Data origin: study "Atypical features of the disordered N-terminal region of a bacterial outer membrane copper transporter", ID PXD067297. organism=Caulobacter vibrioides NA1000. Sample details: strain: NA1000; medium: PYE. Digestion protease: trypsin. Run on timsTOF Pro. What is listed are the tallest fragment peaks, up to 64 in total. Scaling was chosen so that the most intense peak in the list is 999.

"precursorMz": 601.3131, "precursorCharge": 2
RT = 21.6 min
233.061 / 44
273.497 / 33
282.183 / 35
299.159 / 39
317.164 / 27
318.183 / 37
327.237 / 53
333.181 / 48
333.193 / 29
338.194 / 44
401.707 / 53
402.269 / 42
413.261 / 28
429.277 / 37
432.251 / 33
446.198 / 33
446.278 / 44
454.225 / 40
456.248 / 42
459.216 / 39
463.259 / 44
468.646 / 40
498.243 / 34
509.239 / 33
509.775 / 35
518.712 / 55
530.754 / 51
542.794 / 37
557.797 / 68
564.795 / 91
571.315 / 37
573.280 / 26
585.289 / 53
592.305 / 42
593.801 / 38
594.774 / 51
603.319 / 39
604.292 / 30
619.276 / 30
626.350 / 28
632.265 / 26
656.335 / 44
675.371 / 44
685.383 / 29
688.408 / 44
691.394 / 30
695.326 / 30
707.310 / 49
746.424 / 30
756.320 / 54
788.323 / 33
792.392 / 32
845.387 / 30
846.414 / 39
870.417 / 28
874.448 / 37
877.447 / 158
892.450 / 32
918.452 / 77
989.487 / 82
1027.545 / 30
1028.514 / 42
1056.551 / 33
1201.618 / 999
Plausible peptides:
- SPVKNDDLWK (prob. 0.90)
Modified residues: none
Formula: C54H84N14O17
Monoisotopic mass: 1200.6139 Da
Cleavages seen: 4 of 9
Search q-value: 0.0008
Protein match: Ribonuclease H (rnhA, B8H4W7)
Residues: 96-105
Organism: Caulobacter vibrioides
Observed mass: 1200.612 Da
Order taken from the database: P2-V3, K4-D7, W9-K10
Interpreted peaks: 1201.62 (precursor), 918.45 (y7), 557.80 (y9++), 446.28 (y3), 592.31 (precursor-H2O++), 333.19 (y2)